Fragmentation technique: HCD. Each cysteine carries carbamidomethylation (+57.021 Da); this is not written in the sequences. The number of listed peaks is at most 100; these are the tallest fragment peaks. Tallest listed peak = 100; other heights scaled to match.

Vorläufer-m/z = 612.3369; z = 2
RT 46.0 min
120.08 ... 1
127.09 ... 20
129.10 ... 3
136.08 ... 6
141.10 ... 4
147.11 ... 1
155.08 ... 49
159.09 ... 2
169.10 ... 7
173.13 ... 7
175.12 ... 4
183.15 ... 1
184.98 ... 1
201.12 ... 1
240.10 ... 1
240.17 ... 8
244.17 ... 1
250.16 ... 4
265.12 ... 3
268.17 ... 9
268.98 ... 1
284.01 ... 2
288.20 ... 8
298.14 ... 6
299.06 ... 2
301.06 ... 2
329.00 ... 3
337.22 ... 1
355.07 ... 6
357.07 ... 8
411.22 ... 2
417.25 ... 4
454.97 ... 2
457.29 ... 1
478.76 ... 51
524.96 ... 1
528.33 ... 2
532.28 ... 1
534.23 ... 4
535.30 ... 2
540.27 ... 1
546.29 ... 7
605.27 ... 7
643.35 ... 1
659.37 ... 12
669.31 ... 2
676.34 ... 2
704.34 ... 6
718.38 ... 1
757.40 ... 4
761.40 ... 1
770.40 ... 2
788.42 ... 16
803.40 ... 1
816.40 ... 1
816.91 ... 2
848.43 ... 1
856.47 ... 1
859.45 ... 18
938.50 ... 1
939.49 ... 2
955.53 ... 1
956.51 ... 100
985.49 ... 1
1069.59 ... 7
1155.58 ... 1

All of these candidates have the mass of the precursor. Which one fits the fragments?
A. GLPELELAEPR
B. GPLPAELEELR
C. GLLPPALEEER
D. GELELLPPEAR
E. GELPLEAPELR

GPLPAELEELR, option B. Matching b and y ions: 4 for A, 13 for B, 1 for C, 1 for D and 3 for E.

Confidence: very strong
Assigned peaks:
- 127.09: a2
- 141.10: int(PA-CO)
- 155.08: b2
- 169.10: int(PA)
- 175.12: y1
- 240.17: a3
- 250.16: b3-H2O
- 268.17: b3
- 288.20: y2
- 298.14: int(PAE)
- 411.22: int(LPAE)
- 417.25: y3
- 478.76: y8++
- 535.30: y9++
- 540.27: int(PAELE)
- 546.29: y4
- 659.37: y5
- 669.31: int(PAELEE)
- 770.40: y6-H2O
- 788.42: y6
- 859.45: y7
- 938.50: y8-H2O
- 956.51: y8
- 1069.59: y9